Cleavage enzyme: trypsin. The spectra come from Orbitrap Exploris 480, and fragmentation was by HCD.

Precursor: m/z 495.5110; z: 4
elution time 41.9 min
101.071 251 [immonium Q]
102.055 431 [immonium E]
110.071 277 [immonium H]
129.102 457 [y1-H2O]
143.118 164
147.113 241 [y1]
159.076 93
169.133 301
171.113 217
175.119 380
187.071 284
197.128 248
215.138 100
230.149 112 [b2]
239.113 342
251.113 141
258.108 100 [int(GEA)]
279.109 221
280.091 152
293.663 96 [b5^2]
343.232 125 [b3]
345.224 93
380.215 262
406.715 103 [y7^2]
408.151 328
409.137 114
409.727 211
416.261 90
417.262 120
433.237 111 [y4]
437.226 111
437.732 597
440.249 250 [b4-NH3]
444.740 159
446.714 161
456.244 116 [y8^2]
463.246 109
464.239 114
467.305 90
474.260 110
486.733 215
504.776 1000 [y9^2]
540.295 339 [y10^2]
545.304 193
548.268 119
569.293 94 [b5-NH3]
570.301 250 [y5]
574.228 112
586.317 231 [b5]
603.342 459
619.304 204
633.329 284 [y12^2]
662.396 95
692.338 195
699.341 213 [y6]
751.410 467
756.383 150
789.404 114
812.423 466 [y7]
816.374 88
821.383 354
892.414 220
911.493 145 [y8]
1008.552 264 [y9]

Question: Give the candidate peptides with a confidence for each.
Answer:
* KTINEQGEAPVLEHGQTK - 99%
Probably mixed in: VAEM(ox)AEGIR/2 at m/z 496.24, with b2 171.113, y1 175.119, y3 345.224, y5 545.304, y6 692.338, y7 821.383, y8 892.414